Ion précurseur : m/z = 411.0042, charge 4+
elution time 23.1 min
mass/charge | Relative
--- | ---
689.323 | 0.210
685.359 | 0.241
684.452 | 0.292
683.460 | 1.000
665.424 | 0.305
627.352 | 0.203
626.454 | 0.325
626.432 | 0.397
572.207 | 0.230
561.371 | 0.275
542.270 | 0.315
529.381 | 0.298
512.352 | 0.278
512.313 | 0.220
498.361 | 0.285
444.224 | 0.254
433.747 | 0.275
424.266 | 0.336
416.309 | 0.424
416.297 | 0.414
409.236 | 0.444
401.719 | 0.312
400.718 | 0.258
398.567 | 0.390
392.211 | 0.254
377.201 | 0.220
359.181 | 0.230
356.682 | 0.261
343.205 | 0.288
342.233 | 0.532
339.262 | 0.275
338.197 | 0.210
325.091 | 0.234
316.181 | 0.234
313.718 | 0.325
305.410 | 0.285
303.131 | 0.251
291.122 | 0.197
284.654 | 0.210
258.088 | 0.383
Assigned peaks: y3 at 416.297, y4 at 529.381, y5 at 626.432, y5(2+) at 313.718, y6 at 683.460, y6(2+) at 342.233, b11(3+) at 409.236, y4-NH3 at 512.352, internal GPIR at 424.266
Interpretation: KWKTDSVIGPIRLK [good]
PTMs: none | Formula: C76H129N21O19 | Explained intensity: 33% | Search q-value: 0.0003 | Precursor neutral mass: 1639.988 Da

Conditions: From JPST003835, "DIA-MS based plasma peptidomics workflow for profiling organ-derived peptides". Species sampled: Mus musculus. Conditions of this sample: material: pancreas; extract: endogenous peptide extract. The peptides were analyzed without enzymatic digestion. Instrument used: timsTOF HT.